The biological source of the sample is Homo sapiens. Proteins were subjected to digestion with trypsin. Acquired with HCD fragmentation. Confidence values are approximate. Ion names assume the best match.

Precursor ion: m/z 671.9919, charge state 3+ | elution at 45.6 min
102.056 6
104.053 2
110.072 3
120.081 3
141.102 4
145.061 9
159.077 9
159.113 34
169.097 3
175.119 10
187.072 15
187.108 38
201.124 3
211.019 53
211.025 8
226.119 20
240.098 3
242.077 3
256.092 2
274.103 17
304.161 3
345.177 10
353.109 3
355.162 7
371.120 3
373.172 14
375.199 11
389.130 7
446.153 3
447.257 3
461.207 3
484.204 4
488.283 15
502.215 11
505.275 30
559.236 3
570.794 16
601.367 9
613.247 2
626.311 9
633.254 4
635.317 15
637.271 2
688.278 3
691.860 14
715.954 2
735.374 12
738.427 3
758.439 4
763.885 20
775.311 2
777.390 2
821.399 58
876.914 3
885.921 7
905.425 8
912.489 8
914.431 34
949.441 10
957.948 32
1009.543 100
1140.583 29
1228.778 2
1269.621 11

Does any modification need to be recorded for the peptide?
Yes, specifically deamidation on N5.

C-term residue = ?
That is arginine (R).

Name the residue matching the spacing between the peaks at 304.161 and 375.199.
The separation is 71.038, consistent with alanine (A) at residue mass 71.037.

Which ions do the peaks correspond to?
175.12 y1 | 304.16 y2 | 375.20 y3 | 488.28 y4 | 601.37 y5 | 738.43 y6 | 912.49 y8 | 1009.54 y9 | 505.28 y9++ | 1140.58 y10 | 570.79 y10++ | 1269.62 y11 | 635.32 y11++ | 691.86 y12++ | 735.37 y13++ | 763.89 y14++ | 821.40 y15++ | 885.92 y16++ | 914.43 y17++ | 957.95 y18++ | 187.11 b2 | 373.17 b4 | 626.31 y11-H2O++ | 876.91 y16-H2O++ | 905.43 y17-H2O++ | 949.44 y18-NH3++ | 169.10 b2-H2O | 226.12 b3-H2O | 355.16 b4-H2O | 159.11 a2 | 345.18 a4 | 145.06 internal SG | 159.08 internal GE-CO | 187.07 internal GE | 201.12 internal SL | 256.09 internal SGE-H2O | 274.10 internal SGE | 389.13 internal SGEN(deam) | 461.21 internal SLEM | 102.06 immonium E | 104.05 immonium M | 110.07 immonium H

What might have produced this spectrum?
VSGEN(deam)GSLEMPSSHILAER
Confidence: almost certain, 99%

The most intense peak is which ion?
You are looking at y9 at m/z 1009.543, which corresponds to the last 9 residues (PSSHILAER), charge 1+.

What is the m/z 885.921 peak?
m/z 885.921 is identified as y16++, representing the last 16 residues (ENGSLEMPSSHILAER), charge 2+.

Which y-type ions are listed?
y1, y2, y3, y4, y5, y6, y8, y9, y10, y11, y12, y13, y14, y15, y16, y17 and y18.